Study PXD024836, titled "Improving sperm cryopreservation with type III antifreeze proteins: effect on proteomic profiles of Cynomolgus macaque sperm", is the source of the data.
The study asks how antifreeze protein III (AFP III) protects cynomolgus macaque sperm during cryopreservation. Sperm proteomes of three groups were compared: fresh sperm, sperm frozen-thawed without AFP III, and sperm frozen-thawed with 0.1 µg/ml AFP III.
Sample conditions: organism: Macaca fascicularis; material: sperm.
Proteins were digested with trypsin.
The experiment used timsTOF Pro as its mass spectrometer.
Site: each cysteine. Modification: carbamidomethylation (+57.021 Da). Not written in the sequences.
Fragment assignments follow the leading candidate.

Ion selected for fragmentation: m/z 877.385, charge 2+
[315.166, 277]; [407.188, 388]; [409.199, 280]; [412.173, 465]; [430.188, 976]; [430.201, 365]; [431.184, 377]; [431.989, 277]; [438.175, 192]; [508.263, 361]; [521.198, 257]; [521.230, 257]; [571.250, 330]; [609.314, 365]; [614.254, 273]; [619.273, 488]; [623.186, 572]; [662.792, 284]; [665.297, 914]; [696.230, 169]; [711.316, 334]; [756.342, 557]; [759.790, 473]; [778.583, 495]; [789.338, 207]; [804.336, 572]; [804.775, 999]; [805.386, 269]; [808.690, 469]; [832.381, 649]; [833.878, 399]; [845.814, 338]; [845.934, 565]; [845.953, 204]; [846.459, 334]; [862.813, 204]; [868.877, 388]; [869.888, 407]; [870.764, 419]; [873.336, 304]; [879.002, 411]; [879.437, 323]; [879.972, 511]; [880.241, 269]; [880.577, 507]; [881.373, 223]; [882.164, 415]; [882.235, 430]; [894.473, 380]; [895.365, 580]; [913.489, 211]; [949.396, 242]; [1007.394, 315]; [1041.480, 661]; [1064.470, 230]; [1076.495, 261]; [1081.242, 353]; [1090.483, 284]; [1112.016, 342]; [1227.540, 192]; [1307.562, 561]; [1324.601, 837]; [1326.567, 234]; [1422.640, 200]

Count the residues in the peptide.
A total of 15 residues.

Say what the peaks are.
409.20 y3 +FDK | 508.26 y4 +V | 609.31 y5 +T | 1090.48 y9 | 1227.54 y10 +H | 1324.60 y11 +P | 662.79 y11++ | 315.17 b3 +AKD | 430.19 b4 +D | 895.37 b8 | 804.34 b14++ | 1307.56 y11-NH3 | 711.32 y12-H2O++ | 412.17 b4-H2O | 521.20 b9-NH3++ | 868.88 p-NH3++

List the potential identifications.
{"AKDDPHACYSTVFDK": 0.99}

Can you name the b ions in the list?
b3, b4, b8 and b14.

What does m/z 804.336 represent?
The peak at m/z 804.336 belongs to b14++, i.e. the first 14 residues (AKDDPHACYSTVFD), charge 2+.

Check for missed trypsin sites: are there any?
Missed after K2; count 1.

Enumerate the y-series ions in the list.
y3, y4, y5, y9, y10 and y11.